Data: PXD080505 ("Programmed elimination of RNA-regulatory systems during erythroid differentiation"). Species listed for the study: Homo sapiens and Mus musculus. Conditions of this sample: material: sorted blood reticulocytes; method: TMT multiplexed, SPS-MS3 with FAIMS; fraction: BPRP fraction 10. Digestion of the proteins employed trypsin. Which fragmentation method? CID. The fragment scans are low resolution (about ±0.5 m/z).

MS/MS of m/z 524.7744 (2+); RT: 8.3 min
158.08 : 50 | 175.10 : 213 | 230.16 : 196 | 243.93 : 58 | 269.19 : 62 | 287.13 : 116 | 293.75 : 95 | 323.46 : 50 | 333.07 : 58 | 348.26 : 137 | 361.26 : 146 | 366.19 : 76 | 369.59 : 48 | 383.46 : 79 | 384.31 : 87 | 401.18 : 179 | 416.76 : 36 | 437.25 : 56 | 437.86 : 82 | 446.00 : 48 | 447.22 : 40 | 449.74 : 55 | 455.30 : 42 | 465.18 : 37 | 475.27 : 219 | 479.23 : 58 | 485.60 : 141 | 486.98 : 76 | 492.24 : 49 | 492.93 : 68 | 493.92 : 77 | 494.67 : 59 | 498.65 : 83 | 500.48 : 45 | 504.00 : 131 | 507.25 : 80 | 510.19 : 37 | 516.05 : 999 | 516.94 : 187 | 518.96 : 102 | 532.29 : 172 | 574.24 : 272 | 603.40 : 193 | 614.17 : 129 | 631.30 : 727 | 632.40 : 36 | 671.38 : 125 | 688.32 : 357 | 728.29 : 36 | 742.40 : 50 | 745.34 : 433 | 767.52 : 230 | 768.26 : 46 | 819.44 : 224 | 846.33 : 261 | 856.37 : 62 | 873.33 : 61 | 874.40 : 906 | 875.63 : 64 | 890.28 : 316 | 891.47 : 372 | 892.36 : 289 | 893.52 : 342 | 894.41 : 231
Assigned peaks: 175.10: y1, 574.24: y5, 688.32: y6, 361.26: b1, 475.27: b2, 532.29: b3, 631.30: b4, 745.34: b5, 874.40: b6, 158.08: y1-NH3, 287.13: y2-NH3, 401.18: y3-NH3, 728.29: b5-NH3, 856.37: b6-H2O, 516.05: precursor-H2O^2+, 632.40: b4 13C
Proposed peptide: [+229.1629]-MNGVNER
ID confidence: 99%
Calculated mass: 1047.5334 Da
Precursor error: +0.8 ppm
Cleavages seen: 6 of 6
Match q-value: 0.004
Protein's organism: Mus musculus
Measured neutral mass: 1047.534 Da